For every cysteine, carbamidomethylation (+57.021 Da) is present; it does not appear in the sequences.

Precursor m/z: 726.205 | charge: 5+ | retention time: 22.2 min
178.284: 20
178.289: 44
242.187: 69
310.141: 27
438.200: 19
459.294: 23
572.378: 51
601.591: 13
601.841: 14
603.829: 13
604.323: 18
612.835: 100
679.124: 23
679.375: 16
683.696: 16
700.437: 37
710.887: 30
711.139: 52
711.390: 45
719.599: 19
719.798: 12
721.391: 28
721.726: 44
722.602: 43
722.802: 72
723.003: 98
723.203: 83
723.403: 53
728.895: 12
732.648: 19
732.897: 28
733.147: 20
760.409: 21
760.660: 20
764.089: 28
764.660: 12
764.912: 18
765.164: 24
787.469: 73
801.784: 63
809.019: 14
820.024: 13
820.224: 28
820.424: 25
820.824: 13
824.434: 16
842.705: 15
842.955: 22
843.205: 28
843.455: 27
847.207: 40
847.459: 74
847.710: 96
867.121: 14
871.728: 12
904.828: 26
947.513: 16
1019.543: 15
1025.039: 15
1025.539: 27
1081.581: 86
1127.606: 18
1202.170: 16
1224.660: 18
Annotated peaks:
| m/z | ion |
|---|---|
| 459.29 | y4 |
| 572.38 | y5 |
| 700.44 | y6 |
| 787.47 | y7 |
| 1127.61 | y10 |
| 1224.66 | y11 |
| 612.84 | y11^2+ |
| 242.19 | b2 |
| 764.09 | b19^3+ |
| 1202.17 | b20^2+ |
| 801.78 | b20^3+ |
| 904.83 | b23^3+ |
| 947.51 | b24^3+ |
| 603.83 | y11-H2O^2+ |
| 604.32 | y11-NH3^2+ |
| 722.60 | precursor-H2O^5+ |
| 722.80 | precursor-NH3^5+ |
| 310.14 | internal PPD |
| 438.20 | internal PPDQ |
| 723.00 | precursor-NH3^5+ iso1 |
| 723.20 | precursor-NH3^5+ iso2 |
| 723.40 | precursor-NH3^5+ iso3 |
Hits:
- LKPLELTQTHWVTLHNIHQLPPDQSQIQLAK | 0.90
Mods: none; Monoisotopic mass: 3625.9733 Da; Bonds covered: 9 of 30; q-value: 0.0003; Neutral mass: 3625.989 Da; Order taken from the database: L1-K2, P3-Q19, P22-D23, Q28-K31

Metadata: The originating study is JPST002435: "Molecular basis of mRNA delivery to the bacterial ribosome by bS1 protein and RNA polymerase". Biological source: Escherichia coli. Sample details: fraction: peptide SEC fraction 5. Digest: trypsin. Fragment spectra were generated by HCD and measured on Orbitrap Fusion Lumos.